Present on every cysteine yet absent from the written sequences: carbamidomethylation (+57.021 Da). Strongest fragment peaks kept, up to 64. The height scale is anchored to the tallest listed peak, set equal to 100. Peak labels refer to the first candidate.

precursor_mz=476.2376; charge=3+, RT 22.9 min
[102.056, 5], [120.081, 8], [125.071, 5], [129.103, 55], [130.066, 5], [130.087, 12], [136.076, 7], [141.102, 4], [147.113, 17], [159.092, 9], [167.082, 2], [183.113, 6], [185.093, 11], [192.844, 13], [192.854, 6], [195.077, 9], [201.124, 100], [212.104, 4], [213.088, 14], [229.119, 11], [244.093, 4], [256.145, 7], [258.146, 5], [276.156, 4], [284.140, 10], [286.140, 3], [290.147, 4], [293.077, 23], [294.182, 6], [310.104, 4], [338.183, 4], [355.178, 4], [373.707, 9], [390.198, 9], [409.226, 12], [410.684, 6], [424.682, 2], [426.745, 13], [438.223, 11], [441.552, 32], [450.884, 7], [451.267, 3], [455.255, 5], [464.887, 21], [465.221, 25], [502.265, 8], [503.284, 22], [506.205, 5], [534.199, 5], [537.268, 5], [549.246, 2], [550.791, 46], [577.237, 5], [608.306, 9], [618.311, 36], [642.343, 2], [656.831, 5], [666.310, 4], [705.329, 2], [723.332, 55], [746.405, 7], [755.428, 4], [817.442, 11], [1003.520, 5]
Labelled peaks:
147.113 → y1
276.156 → y2
390.198 → y3
503.284 → y4
618.311 → y5
746.405 → y6
373.707 → y6^2
817.442 → y7
409.226 → y7^2
1003.520 → y8
502.265 → y8^2
550.791 → y9^2
608.306 → y10^2
656.831 → y11^2
438.223 → y11^3
212.104 → b2
129.103 → y1-H2O
130.087 → y1-NH3
258.146 → y2-H2O
195.077 → b2-NH3
310.104 → b3-NH3
355.178 → int PWA
102.056 → Imm-E
159.092 → Imm-W
Putative IDs: {"NPDPWAKN(deam)LNEK": "very strong, 99%"}
Mods: deamidation on N8; Formula: C63H95N17O21; Mass error: +1.5 ppm; Protein: Serotransferrin (TF, P02787); Organism: Homo sapiens; Order not fixed by the main ion series: none

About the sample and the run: The sample is from Homo sapiens. Sample details: material: blood plasma; clinical group: obesity; extract: undepleted plasma digest. The sample was digested using trypsin. The data were collected using HCD fragmentation.